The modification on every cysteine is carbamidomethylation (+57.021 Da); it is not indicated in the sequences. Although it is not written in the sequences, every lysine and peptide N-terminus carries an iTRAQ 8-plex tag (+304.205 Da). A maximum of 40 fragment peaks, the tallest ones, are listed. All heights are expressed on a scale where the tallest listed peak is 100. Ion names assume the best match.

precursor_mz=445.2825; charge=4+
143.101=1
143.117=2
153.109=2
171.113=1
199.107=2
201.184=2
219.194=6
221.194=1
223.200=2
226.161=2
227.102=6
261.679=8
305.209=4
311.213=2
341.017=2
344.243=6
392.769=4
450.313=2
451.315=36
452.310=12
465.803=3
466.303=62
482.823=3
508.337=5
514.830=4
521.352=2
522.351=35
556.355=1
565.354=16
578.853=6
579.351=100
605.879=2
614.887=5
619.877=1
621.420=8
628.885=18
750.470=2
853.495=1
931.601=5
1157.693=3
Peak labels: 451.315: y_1 | 226.161: y_1²⁺ | 522.351: y_2 | 261.679: y_2²⁺ | 621.420: y_3 | 311.213: y_3²⁺ | 750.470: y_4 | 344.243: b_3²⁺ | 392.769: b_4²⁺ | 931.601: b_5 | 466.303: b_5²⁺ | 514.830: b_6²⁺ | 1157.693: b_7 | 579.351: b_7²⁺ | 628.885: b_8²⁺ | 619.877: b_8-H2O²⁺ | 143.117: internal-VA-CO | 171.113: internal-VA | 199.107: internal-PE-CO | 227.102: internal-PE | 305.209: intact tag
Best candidate: LRLPFPEVAK (very high, 99%)
Modifications: only the fixed ones | Formula: C70[13C]14H140N20[15N]2O19 | Taxon: Phaeodactylum tricornutum

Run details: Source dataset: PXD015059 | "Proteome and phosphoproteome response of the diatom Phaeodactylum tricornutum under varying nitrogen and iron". The analysed material came from Phaeodactylum tricornutum. The sample: material: cells. Digest: trypsin. Tandem mass spectra were obtained on LTQ Orbitrap Velos.